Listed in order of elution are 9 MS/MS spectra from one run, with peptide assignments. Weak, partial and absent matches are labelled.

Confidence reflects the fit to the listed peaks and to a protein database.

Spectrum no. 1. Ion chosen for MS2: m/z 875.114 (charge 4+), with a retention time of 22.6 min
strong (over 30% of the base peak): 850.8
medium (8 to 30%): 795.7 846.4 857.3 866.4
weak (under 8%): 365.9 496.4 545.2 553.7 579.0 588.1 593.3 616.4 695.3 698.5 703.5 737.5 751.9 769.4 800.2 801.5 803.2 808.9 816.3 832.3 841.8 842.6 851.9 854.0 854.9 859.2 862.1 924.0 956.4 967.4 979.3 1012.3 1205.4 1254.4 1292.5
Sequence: (+229.16)-ENDIDYDS(+79.97)ESSSSGLGHSSDDSSSHGC(+57.02)K(+229.16)
How sure: 45%
Other candidates: (+229.16)-ENDIDYDSES(+79.97)SSSGLGHSSDDSSSHGC(+57.02)K(+229.16) - 20%; (+229.16)-ENDIDYDSESS(+79.97)SSGLGHSSDDSSSHGC(+57.02)K(+229.16) - 20%; (+229.16)-ENDIDYDSESSS(+79.97)SGLGHSSDDSSSHGC(+57.02)K(+229.16) - 5%
These differ only in where the modification sits.
Protein match: Sorting nexin-10 (SNX10, Q9Y5X0)
Position in protein: 166-193
Neutral mass: 3496.427 Da
Peaks accounted for (first sequence): {"y4^2": 365.9, "y7^2": 496.4, "y8^2": 553.7, "b3": 588.1, "y3": 593.3, "y13^2": 795.7, "b5": 816.3, "prec-H3PO4^4": 850.8, "y16^2": 924.0, "y17^2": 967.4, "b6": 979.3}

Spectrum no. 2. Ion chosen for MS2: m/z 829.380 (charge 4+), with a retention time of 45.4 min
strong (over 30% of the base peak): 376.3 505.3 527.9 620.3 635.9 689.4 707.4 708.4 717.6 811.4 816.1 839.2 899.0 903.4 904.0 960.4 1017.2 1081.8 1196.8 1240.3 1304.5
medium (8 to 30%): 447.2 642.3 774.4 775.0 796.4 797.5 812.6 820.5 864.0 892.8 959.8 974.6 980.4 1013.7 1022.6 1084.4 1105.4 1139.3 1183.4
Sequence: (+229.16)-HSTSPSLDSEYNEELNEDDSQSDEK(+229.16) isolated at M+1
How sure: 95%
Calculated monoisotopic mass: 3312.4795 Da
Protein match: Replication factor C subunit 1 (RFC1, P35251)
Position in protein: 1085-1109
Neutral mass: 3313.491 Da (M+1 peak)
Peaks accounted for: {"y1": 376.3, "y2": 505.3, "b8^2": 527.9, "y3": 620.3, "b10^2": 635.9, "b4": 642.3, "y4": 707.4, "y4 isotope": 708.4, "b11^2": 717.6, "b12^2": 774.4, "b13^2": 839.2, "b14^2": 903.4, "b15^2": 960.4, "b16^2": 1017.2, "y15^2": 1022.6, "b17^2": 1081.8, "b18^2": 1139.3, "b19^2": 1196.8, "b20^2": 1240.3, "b21^2": 1304.5}

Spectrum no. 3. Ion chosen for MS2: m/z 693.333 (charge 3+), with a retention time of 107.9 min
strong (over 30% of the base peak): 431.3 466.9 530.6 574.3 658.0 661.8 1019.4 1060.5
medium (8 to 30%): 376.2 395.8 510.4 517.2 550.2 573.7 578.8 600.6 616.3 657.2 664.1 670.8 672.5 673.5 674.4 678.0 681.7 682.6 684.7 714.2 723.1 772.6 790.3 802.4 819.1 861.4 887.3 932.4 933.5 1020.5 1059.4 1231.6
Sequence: (+229.16)-AGDMADAASPC(+57.02)SVVNDLR
How sure: 90%
Calculated monoisotopic mass: 2076.9771 Da
Protein match: Thimet oligopeptidase (THOP1, P52888)
Position in protein: 8-25
Neutral mass: 2076.977 Da
Peaks accounted for: {"b6^2": 395.8, "b7^2": 431.3, "b8^2": 466.9, "b9^2": 510.4, "y4": 517.2, "y9^2": 530.6, "y10^2": 574.3, "y5": 616.3, "b6": 790.3, "y7": 802.4, "b7": 861.4, "b8": 932.4, "b8 isotope": 933.5, "b9": 1019.4, "y9": 1059.4}

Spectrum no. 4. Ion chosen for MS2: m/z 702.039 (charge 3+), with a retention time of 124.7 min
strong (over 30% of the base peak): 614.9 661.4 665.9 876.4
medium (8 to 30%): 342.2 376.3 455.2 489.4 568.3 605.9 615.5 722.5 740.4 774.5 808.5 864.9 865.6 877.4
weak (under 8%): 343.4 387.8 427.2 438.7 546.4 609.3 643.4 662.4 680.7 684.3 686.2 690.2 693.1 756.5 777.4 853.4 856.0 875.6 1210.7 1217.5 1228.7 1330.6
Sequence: (+229.16)-SENC(+57.02)GVPEDLLN(+0.98)GLK(+229.16)
How sure: 99%
Calculated monoisotopic mass: 2103.0924 Da
Protein match: Tetratricopeptide repeat protein 1 (TTC1, Q99614)
Position in protein: 5-19
Neutral mass: 2103.095 Da
Peaks accounted for: {"y1": 376.3, "y5^2": 387.8, "b6^2": 438.7, "y2": 489.4, "y3": 546.4, "y9-H2O^2": 605.9, "b9^2": 609.3, "y9^2": 614.9, "y4-H2O": 643.4, "y4": 661.4, "y4 isotope": 662.4, "b10^2": 665.9, "y11^2": 693.1, "b11^2": 722.5, "y5-H2O": 756.5, "y5": 774.5, "b5": 777.4, "b13^2": 808.5, "b14-H2O^2": 856.0, "b14^2": 864.9, "b6": 876.4, "b6 isotope": 877.4, "y9-H2O": 1210.7, "b9": 1217.5, "y9": 1228.7, "b10": 1330.6}

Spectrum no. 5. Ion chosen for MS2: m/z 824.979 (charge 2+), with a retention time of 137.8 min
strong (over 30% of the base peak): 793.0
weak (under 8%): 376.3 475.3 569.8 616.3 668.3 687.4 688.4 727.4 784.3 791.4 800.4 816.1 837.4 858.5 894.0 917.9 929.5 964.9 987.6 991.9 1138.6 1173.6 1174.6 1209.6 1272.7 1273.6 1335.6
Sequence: (+229.16)-M(+15.99)VWEGLNVVK(+229.16)
How sure: 90%
Calculated monoisotopic mass: 1647.9424 Da
Neutral mass: 1647.943 Da
Peaks accounted for: {"y1": 376.3, "y2": 475.3, "y4": 688.4, "y6": 858.5, "y8": 1173.6, "b9": 1273.6}

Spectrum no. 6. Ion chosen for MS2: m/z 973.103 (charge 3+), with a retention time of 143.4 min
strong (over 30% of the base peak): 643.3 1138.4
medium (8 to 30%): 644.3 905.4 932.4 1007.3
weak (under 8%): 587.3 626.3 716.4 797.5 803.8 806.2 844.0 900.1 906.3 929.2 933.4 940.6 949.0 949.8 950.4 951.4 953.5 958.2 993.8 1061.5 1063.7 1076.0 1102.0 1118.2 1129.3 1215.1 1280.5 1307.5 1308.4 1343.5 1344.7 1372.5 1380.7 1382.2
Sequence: no reliable match
Neutral mass: 2916.287 Da

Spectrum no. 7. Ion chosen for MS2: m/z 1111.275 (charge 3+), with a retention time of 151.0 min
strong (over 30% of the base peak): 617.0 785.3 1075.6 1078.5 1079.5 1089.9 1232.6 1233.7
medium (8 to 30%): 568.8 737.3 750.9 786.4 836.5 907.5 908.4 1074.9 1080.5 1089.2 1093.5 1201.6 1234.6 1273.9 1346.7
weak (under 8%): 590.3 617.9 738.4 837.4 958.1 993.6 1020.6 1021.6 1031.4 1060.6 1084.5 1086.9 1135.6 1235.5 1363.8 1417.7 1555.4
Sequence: (+229.16)-EPEAEPPVPPQVSVEVALPPPAEHEVK(+229.16) isolated at M+2
How sure: 55%
Other candidates: (+229.16)-EPEAEPPVPPQ(+0.98)VSVEVALPPPAEHEVK(+229.16) isolated at M+1 - 5%; something unlisted - 40%
Either deamidation, or the instrument picked a heavier isotope.
Neutral mass: 3330.803 Da (M+2 peak)
Peaks accounted for (first sequence): {"y8^2": 568.8, "y9^2": 617.0, "b5": 785.3, "b5 isotope": 786.4, "b8-H2O": 1060.6, "b8": 1078.5, "b19-H2O^2": 1089.2, "y8": 1135.6, "y9": 1232.6, "b24^2": 1363.8}

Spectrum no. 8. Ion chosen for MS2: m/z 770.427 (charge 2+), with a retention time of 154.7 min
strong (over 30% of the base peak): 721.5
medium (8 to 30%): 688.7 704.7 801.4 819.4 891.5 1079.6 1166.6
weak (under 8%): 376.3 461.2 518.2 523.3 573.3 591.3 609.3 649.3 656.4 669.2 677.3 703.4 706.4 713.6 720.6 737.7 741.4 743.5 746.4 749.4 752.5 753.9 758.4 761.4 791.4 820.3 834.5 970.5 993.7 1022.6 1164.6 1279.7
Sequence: YPLSGMGLPTFK(+229.16)
How sure: 99%
Calculated monoisotopic mass: 1538.8370 Da
Protein match: Alkyldihydroxyacetonephosphate synthase, peroxisomal (AGPS, O00116)
Position in protein: 118-129
Neutral mass: 1538.839 Da
Peaks accounted for: {"y1": 376.3, "b4": 461.2, "b5": 518.2, "y2": 523.3, "b6": 649.3, "y11^2": 688.7, "y4-H2O": 703.4, "b7": 706.4, "y4": 721.5, "prec-H2O^2": 761.4, "a8": 791.4, "b8-H2O": 801.4, "b8": 819.4, "b8 isotope": 820.3, "y5": 834.5, "y6": 891.5, "y7": 1022.6, "y8": 1079.6, "b11": 1164.6, "y9": 1166.6, "y10": 1279.7}

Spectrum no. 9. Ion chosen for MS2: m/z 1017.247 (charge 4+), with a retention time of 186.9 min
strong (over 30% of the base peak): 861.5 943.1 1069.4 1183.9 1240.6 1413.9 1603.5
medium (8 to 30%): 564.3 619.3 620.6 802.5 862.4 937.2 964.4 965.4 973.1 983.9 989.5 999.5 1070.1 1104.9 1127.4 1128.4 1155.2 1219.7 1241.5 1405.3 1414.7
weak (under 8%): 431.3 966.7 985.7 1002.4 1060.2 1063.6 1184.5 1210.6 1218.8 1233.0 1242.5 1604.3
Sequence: (+229.16)-DGSC(+57.02)SVEYIPYEAGTYS(+27.99)LNVTYGGHQVPGSPFK(+229.16)
How sure: 30%
Other candidates: (+229.16)-DGSC(+57.02)SVEYIPYEAGT(+27.99)YSLNVTYGGHQVPGSPFK(+229.16) - 5%; something unlisted - 65%
These differ only in where the modification sits.
Neutral mass: 4064.959 Da
Peaks accounted for (first sequence): {"y6^2": 431.3, "b8^2": 564.3, "y13^2": 802.5, "y6": 861.5, "y6 isotope": 862.4, "y24^3": 943.1, "b7": 964.4, "b16-H2O^2": 1002.4, "b17-H2O^2": 1060.2, "b17^2": 1069.4, "y18^2 or y28-H2O^3": 1104.9, "b8": 1127.4, "b8 isotope": 1128.4, "y19^2": 1155.2, "y20^2": 1183.9, "b9": 1240.6, "b9 isotope": 1241.5, "y24^2": 1413.9, "b27^2": 1603.5}

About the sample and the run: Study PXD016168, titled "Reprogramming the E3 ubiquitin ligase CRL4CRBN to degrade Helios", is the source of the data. Sample: Homo sapiens. enzyme=trypsin. Acquisition details: instrument Orbitrap Fusion Lumos, fragmentation CID. Fragments were measured at unit resolution, so match them within 0.5 m/z.